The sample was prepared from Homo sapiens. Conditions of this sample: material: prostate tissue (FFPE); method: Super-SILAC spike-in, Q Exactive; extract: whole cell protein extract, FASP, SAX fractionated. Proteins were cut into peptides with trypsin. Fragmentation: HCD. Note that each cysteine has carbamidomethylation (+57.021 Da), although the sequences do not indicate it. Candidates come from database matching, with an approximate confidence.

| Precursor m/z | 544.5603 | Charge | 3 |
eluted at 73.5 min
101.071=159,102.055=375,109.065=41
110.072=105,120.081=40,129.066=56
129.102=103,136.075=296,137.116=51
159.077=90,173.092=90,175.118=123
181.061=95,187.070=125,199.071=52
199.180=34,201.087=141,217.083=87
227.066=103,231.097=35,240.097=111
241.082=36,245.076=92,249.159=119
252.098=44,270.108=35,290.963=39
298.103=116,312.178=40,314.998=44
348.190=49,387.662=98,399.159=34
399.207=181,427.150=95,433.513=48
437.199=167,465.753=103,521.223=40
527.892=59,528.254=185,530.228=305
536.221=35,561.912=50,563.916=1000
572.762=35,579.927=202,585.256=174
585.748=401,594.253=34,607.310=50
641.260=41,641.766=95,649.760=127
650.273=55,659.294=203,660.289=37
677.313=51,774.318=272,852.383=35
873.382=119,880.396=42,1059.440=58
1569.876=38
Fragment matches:
imm(Q)	101.071
a1	102.055
imm(H)	110.072
internal-N(deam)A-CO	159.077
internal-AE-CO	173.092
y1	175.118
internal-N(deam)A	187.070
internal-AE	201.087
a2	217.083
b2-H2O	227.066
b2	245.076
b3-H2O	298.103
y2	312.178
y6²⁺	387.662
y3	399.207
b4-H2O	427.150
y7²⁺	437.199
y9-H2O²⁺	521.223
y4	528.254
y9²⁺	530.228
y10-H2O²⁺	585.256
y10-NH3²⁺	585.748
y10²⁺	594.253
y11-NH3²⁺	650.273
y5	659.294
y6	774.318
y7	873.382
y9	1059.440
Candidates, best first: {"EN(deam)AEQGEVDMESHR": 0.99}
PTMs: deamidation on N2 | Matched intensity: 55% | Taxon: Homo sapiens | Precursor neutral mass: 1630.659 Da | Order not shown by the fragments: E1-N2, A3-E4, G6-E7